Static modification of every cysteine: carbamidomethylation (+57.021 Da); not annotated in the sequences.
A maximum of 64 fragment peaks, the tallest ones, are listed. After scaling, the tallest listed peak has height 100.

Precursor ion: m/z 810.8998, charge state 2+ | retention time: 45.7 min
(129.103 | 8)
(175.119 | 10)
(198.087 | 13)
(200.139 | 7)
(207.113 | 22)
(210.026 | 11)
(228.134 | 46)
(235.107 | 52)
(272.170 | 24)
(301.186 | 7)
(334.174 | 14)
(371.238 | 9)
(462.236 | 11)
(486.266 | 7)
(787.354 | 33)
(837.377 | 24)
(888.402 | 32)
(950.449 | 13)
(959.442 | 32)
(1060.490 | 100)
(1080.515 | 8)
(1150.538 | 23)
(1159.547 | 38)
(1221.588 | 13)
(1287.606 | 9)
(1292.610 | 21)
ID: SFVQVTATGEDDVPR [0.99]
Mods: none
Theoretical neutral mass: 1619.7791 Da
Share of listed intensity explained: 76%
Bonds covered: 11 of 14
Source protein: 3-(3-hydroxyphenyl)propionate hydroxylase (mhpA, A0A9R0NR78)
Location: 138-152
Neutral mass: 1619.785 Da
Order not shown by the fragments: S1-F2, G9-D11
Ion assignments:
(129.103 | 8) ?
(175.119 | 10) y1
(198.087 | 13) ?
(200.139 | 7) internal VQ-CO
(207.113 | 22) a2
(210.026 | 11) ?
(228.134 | 46) internal VQ
(235.107 | 52) b2
(272.170 | 24) y2
(301.186 | 7) ?
(334.174 | 14) b3
(371.238 | 9) y3
(462.236 | 11) b4
(486.266 | 7) y4
(787.354 | 33) y7
(837.377 | 24) ?
(888.402 | 32) y8
(950.449 | 13) ?
(959.442 | 32) y9
(1060.490 | 100) y10
(1080.515 | 8) ?
(1150.538 | 23) ?
(1159.547 | 38) y11
(1221.588 | 13) ?
(1287.606 | 9) y12
(1292.610 | 21) ?

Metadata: The material is from Amycolatopsis mediterranei S699. Recorded for this sample: material: cells. Digestion was done with trypsin. Mass spectrometer: Q Exactive.